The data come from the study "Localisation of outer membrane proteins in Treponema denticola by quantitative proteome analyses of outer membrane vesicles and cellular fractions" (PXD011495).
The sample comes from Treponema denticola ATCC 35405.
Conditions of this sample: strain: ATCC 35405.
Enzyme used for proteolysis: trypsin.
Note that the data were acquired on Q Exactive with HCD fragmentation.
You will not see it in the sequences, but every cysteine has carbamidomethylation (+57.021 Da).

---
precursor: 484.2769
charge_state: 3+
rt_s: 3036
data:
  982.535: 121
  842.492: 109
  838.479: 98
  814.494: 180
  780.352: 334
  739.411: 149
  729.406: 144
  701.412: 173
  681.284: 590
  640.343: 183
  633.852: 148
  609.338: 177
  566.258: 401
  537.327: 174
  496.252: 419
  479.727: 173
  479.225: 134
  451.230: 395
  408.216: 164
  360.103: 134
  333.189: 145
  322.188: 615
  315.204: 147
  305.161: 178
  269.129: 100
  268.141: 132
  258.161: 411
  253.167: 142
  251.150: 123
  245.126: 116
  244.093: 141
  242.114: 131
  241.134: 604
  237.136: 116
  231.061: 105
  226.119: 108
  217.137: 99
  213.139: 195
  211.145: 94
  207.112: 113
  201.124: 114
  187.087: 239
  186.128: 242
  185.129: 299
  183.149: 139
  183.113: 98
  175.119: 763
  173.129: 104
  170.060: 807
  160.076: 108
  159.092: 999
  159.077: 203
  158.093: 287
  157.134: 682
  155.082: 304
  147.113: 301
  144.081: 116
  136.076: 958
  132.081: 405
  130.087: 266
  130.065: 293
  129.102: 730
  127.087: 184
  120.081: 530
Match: AIQRPYIIYASR, probability 99%
Chemical formula: C67H107N19O17 | Theoretical neutral mass: 1449.8092 Da | Intensity explained: 28% | Bond coverage: 7 of 11 | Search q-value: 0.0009 | Peptide ends: one end was not made by the enzyme | Residues the ladder does not order: A1-I2, Q3-R4, P5-Y6, A10-S11
Labelled peaks:
136.076: imm(Y)
175.119: y1
157.134: a2
496.252: y4
185.129: b2
158.093: y1-NH3
814.494: a7
609.338: y5
701.412: a6
633.852: y10 2+
333.189: y3
729.406: b6
479.225: y4-NH3
982.535: y8
245.126: y2-NH3
842.492: b7